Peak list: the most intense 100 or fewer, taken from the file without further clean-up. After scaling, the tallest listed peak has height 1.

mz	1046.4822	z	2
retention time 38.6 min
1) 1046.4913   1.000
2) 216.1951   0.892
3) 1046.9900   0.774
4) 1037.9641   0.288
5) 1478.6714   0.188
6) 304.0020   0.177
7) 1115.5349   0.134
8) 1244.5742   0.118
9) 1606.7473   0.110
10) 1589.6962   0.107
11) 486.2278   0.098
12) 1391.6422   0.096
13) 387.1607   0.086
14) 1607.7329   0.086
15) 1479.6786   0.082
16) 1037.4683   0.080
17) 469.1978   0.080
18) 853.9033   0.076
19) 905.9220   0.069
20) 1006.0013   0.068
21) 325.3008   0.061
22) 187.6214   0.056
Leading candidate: SGQNVQSFETHDSDINSVK [90%]
Mods: none
Molecular formula: C86H134N26O35
Calculated mass: 2090.9505 Da
Mass error: -0.3 ppm
Share of listed intensity explained: 31%
Residues whose order the peaks leave open: S1-N4, T10-K19
Fragment matches:
1115.5349 y10
1244.5742 y11
1391.6422 y12
1478.6714 y13
1606.7473 y14
387.1607 b4
486.2278 b5
1589.6962 y14-NH3
469.1978 b5-NH3
1037.4683 prec-H2O(2+)
1037.9641 prec-NH3(2+)
1479.6786 y13 13C

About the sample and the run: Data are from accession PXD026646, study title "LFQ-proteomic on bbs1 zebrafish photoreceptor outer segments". The analysed material came from Danio rerio. Sample conditions: material: photoreceptor outer segments (retina); genotype: bbs1 knockout; time: adult, 5 months; extract: sucrose gradient enriched outer segments. Digestion: trypsin. The peptide ions were fragmented by HCD; the mass spectrometer was Q Exactive HF.